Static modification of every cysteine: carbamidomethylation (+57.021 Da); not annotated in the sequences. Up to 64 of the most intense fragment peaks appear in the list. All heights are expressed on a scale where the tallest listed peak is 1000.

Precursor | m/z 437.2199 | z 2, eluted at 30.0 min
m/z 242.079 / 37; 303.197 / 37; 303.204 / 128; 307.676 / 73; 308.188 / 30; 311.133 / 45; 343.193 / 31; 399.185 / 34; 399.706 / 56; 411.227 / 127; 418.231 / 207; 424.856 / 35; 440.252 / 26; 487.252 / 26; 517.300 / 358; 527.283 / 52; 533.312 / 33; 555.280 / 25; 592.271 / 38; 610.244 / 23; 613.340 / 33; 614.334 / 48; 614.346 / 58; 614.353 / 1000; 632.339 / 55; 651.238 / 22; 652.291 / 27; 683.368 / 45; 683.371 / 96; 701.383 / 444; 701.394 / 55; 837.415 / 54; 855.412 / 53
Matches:
1) GDSPVDVGK, probability 99%
Modifications: none
Elemental formula: C36H60N10O15
Matched intensity: 75%
Neutral mass: 872.425 Da
Fragment ions: 242.079: b3-H2O; 303.204: y3; 307.676: y6++; 399.706: y8-H2O++; 411.227: internal-PVDV; 418.231: y4; 517.300: y5; 614.353: y6; 652.291: b7-H2O; 683.371: y7-H2O; 701.383: y7

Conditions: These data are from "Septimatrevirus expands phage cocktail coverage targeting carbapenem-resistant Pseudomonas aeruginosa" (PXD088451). Proteins were subjected to digestion with trypsin. Measurements were performed with timsTOF HT as the instrument.